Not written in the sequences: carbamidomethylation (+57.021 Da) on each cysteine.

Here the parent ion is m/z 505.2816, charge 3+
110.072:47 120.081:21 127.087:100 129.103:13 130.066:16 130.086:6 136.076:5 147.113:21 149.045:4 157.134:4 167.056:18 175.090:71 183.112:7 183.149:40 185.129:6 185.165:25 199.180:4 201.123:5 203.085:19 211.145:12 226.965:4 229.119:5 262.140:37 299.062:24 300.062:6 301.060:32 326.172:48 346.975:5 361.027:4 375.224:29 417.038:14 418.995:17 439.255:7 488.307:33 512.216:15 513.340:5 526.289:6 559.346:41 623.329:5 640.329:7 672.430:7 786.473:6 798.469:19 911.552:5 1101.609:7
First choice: AMPIDLSNLALLDK [near certain]
PTMs: none
Precursor error: +0.5 ppm
Share of listed intensity explained: 44%
From protein: Large ribosomal subunit protein uL24 (rplX, A1B038)
Taxon: Paracoccus denitrificans
Order taken from the database: A1-M2, P3-I4, D5-S7
Fragment matches: 129.103 [y1-H2O] | 130.086 [y1-NH3] | 147.113 [y1] | 175.090 [a2] | 203.085 [b2] | 262.140 [y2] | 326.172 [internal-PID] | 375.224 [y3] | 439.255 [internal-PIDL] | 488.307 [y4] | 526.289 [internal-PIDLS] | 559.346 [y5] | 623.329 [b6-H2O] | 640.329 [internal-PIDLSN] | 672.430 [y6] | 786.473 [y7] | 1101.609 [y10]

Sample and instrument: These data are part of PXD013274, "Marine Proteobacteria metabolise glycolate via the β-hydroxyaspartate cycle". The sample material stems from Paracoccus denitrificans PD1222. Recorded for this sample: strain: PD1222; material: cells; time: mid-exponential phase; extract: SDS lysate, tryptic peptides (SP3). Digestion enzyme: trypsin. Instrument | Q Exactive.